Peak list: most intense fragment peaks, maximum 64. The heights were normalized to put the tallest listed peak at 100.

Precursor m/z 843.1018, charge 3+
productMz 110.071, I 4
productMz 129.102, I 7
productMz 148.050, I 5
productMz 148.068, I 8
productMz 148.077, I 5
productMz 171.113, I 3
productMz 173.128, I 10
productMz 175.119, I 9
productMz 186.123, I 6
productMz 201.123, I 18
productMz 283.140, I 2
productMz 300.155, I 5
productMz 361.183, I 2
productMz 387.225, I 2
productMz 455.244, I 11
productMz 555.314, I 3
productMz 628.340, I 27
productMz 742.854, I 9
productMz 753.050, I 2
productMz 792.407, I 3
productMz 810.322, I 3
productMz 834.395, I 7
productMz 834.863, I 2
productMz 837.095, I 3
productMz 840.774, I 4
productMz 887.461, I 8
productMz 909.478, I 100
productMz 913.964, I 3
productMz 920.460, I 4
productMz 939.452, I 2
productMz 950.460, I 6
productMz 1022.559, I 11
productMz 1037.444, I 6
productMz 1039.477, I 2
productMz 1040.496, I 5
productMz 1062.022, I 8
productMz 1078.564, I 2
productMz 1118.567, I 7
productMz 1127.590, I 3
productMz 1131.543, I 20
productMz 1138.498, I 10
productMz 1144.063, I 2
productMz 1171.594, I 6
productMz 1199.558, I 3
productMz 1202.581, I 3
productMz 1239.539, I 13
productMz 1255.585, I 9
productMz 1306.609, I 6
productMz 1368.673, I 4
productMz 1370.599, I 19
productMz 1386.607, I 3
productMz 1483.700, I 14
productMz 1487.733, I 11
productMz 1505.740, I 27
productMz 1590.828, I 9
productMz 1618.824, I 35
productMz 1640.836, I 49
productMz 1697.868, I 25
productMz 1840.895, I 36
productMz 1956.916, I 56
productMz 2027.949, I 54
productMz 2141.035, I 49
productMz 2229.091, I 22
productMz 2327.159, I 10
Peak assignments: 175.12: y1 +R | 186.12: y3^2+ +PV | 909.48: y8 | 455.24: y8^2+ | 1022.56: y9 +L | 1640.84: y15 | 913.96: y16^2+ +W | 2229.09: y20 | 1171.59: y21^2+ +I | 887.46: b7 | 1368.67: b12 | 1505.74: b13 +H | 1618.82: b14 +L | 1487.73: b13-18 | 1697.87: b15-18 | 1118.57: b20-18^2+ | 1590.83: a14 | 837.10: prec-18^3+ | 173.13: int. IS-28 | 201.12: int. IS | 110.07: H immonium
Sequence: K[Carbamidomethyl]ISSEVWPPAESHLPPESQPVR
Probability: 0.35

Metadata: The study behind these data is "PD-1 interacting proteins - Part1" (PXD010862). Sample species: Mus musculus. Short-term expanded CD4+ T cells were lysed in n-dodecyl-β-maltoside buffer. Affinity purification was on Strep-Tactin beads with D-biotin elution, then tryptic digestion. Analysis was on an Orbitrap Fusion Lumos using DDA HCD for the spectral library and SWATH-MS for quantification. Sample conditions: material: CD4+ effector T cells; extract: Strep-Tactin affinity purification of PD-1 complexes. Cleavage enzyme: trypsin. Measurements were performed with Orbitrap Fusion Lumos as the instrument. The software merged each recognised isotope cluster into one peak at charge 1.